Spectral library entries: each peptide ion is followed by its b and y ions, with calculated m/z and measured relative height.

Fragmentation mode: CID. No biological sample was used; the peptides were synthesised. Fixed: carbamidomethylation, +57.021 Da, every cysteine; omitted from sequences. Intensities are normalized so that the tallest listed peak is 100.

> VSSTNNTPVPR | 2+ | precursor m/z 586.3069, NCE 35
175.1190/3 <y1+>
187.1077/5 <b2+>
272.1717/67 <y2+>
274.1397/1 <b3+>
285.1739/2 <y5++>
342.1954/1 <y6++>
371.2401/5 <y3+>
375.1874/3 <b4+>
399.2169/3 <y7++>
449.7407/4 <y8++>
468.2929/100 <y4+>
489.2303/6 <b5+>
493.2567/47 <y9++>
536.7727/25 <y10++>
569.3406/69 <y5+>
603.2733/7 <b6+>
683.3835/28 <y6+>
704.3210/15 <b7+>
797.4265/27 <y7+>
801.3737/2 <b8+>
898.4741/14 <y8+>
900.4421/28 <b9+>
985.5061/25 <y9+>
997.4949/2 <b10+>
1072.5382/5 <y10+>

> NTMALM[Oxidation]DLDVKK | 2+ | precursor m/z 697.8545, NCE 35
216.0979/11 <b2+>
275.2078/18 <y2+>
347.1384/16 <b3+>
359.2107/1 <y6++>
374.2762/35 <y3+>
418.1755/24 <b4+>
489.2704/27 <y8++>
489.3031/27 <y4+>
524.7890/12 <y9++>
531.2595/11 <b5+>
590.3093/100 <y10++>
602.3872/51 <y5+>
624.8018/7 <b11++>
640.8331/44 <y11++>
678.2949/8 <b6+>
717.4141/28 <y6+>
793.3219/19 <b7+>
864.4495/62 <y7+>
906.4059/8 <b8+>
977.5336/67 <y8+>
1021.4329/25 <b9+>
1048.5707/81 <y9+>
1120.5013/16 <b10+>
1179.6112/36 <y10+>
1248.5963/6 <b11+>
1280.6588/1 <y11+>

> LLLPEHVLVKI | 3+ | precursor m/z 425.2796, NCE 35
130.6021/1 <y2++>
132.1019/10 <y1+>
227.1754/23 <b2+>
260.1969/1 <y2+>
286.2125/1 <y5++>
340.2595/6 <b3+>
352.2105/1 <b6++>
354.7420/1 <y6++>
401.7447/1 <b7++>
419.2633/1 <y7++>
437.3122/1 <b4+>
458.2867/1 <b8++>
467.7896/30 <y8++>
472.3493/2 <y4+>
507.8210/1 <b9++>
524.3317/100 <y9++>
566.3548/1 <b5+>
571.4178/2 <y5+>
580.8737/13 <y10++>
703.4138/1 <b6+>
708.4767/1 <y6+>
837.5193/1 <y7+>
915.5662/1 <b8+>
934.5720/1 <y8+>
1014.6346/1 <b9+>

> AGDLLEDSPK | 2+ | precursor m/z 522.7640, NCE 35
147.1128/1 <y1+>
244.0928/48 <b3+>
244.1656/48 <y2+>
288.1372/1 <y5++>
331.1976/23 <y3+>
357.1768/24 <b4+>
401.2213/4 <y7++>
446.2245/27 <y4+>
458.7347/8 <y8++>
470.2609/49 <b5+>
487.2455/7 <y9++>
575.2672/100 <y5+>
599.3035/15 <b6+>
688.3512/93 <y6+>
714.3304/19 <b7+>
801.3625/47 <b8+>
801.4352/47 <y7+>
898.4153/5 <b9+>
916.4622/13 <y8+>
973.4836/4 <y9+>

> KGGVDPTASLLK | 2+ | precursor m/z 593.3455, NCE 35
186.1237/1 <b2+>
243.1452/2 <b3+>
260.1969/10 <y2+>
328.1741/1 <b7++>
342.2136/6 <b4+>
365.2289/1 <y7++>
373.2809/4 <y3+>
407.2087/3 <b9++>
457.2405/60 <b5+>
460.3130/6 <y4+>
463.7507/3 <b10++>
472.2766/1 <y9++>
520.2928/4 <b11++>
529.2980/2 <y11++>
531.3501/4 <y5+>
554.2933/1 <b6+>
632.3978/2 <y6+>
655.3409/3 <b7+>
726.3781/6 <b8+>
729.4505/100 <y7+>
813.4101/12 <b9+>
844.4775/17 <y8+>
926.4942/37 <b10+>
943.5459/2 <y9+>
1000.5673/6 <y10+>
1039.5782/40 <b11+>
1057.5887/42 <y11+>